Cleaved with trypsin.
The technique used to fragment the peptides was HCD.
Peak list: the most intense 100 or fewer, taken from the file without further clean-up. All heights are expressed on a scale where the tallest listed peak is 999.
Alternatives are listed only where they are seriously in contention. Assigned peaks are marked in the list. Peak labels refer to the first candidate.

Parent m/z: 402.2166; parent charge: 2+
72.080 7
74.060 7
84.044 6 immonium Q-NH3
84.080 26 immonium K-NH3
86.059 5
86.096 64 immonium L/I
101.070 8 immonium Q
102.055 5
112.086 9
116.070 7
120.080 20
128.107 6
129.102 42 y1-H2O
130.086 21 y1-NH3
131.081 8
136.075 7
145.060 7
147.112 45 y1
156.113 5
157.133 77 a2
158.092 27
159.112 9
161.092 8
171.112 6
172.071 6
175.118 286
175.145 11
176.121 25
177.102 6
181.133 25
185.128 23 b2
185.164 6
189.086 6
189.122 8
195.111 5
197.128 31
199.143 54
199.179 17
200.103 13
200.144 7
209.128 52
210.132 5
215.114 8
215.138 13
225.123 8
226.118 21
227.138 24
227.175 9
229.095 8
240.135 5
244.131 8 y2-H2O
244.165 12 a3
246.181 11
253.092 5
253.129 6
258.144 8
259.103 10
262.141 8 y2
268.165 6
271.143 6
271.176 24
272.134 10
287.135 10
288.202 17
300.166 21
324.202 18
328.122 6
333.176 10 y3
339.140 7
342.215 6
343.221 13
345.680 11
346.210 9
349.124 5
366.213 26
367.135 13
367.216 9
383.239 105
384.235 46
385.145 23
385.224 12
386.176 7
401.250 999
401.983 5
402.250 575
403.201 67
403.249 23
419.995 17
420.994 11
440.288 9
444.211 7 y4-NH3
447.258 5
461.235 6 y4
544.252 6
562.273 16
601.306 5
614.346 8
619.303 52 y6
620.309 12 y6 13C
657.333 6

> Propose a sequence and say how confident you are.
AISAQADK, 0.99

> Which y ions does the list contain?
y1, y2, y3, y4 and y6.